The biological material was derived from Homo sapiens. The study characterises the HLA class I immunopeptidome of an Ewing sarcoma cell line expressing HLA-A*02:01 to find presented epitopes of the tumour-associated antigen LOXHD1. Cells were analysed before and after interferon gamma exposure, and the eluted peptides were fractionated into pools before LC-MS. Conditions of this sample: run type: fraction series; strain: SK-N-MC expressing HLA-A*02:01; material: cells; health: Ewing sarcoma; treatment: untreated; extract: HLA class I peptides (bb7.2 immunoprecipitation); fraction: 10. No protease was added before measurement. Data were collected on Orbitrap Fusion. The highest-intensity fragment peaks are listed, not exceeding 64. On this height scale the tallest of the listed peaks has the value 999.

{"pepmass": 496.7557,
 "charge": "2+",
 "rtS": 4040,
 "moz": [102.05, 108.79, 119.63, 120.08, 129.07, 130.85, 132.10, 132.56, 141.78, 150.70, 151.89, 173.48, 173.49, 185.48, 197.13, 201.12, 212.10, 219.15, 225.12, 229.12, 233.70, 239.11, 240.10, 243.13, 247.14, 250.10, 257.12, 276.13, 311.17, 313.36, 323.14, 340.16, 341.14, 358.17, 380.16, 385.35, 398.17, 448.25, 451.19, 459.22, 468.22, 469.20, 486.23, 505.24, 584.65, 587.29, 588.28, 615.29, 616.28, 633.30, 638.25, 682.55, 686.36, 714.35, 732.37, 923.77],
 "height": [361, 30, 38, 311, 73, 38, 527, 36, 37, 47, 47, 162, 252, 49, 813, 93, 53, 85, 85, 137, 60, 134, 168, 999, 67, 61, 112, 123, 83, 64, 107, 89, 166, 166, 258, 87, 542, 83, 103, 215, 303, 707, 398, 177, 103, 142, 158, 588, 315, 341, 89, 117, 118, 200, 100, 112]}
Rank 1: QQTGAFVEI
Match probability: 99%
Mods: none
Chemical formula: C44H69N11O15
Precursor mass error: -0.6 ppm
Taxon: Homo sapiens
Explained peaks: 243.13 is y2-H2O, 469.20 is b5-NH3, 615.29 is b6-H2O, 398.17 is b4-NH3, 132.10 is y1, 486.23 is b5, 102.05 is imm(E), 633.30 is b6, 120.08 is imm(F), 468.22 is b5-H2O, 714.35 is b7-H2O, 240.10 is b2-NH3, 341.14 is b3-NH3, 358.17 is b3, 229.12 is int VE, 239.11 is b2-H2O, 276.13 is int GAF, 257.12 is b2, 732.37 is b7, 201.12 is int VE-CO, 340.16 is b3-H2O, 219.15 is int FV-CO, 129.07 is int GA, 247.14 is int FV